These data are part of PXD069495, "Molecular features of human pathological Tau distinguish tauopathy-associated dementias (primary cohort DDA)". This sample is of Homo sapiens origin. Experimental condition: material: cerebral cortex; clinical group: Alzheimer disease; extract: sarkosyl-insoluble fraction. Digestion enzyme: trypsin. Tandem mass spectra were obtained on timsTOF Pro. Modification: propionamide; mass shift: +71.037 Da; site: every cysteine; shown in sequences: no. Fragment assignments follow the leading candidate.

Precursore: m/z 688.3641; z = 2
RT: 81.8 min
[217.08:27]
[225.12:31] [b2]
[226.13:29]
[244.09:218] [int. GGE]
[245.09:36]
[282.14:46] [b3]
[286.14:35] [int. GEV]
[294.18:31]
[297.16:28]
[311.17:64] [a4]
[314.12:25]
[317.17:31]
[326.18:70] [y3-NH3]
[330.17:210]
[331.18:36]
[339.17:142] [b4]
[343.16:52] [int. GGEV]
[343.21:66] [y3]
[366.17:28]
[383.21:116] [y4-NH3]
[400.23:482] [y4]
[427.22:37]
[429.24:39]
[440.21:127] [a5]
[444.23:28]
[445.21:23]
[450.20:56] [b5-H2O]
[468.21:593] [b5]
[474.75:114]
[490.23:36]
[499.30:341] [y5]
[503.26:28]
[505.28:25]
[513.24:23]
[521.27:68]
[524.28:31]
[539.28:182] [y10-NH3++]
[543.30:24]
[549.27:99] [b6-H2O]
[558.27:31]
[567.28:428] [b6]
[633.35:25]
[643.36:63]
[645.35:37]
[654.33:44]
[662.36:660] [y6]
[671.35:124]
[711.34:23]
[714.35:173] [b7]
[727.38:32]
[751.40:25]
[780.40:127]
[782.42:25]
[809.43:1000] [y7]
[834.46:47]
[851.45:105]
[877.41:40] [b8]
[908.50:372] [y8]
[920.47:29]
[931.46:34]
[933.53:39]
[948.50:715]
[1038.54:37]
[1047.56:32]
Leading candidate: [Glu->pyro-Glu]-ELGGEVFYVGPAR
Reliability: 40%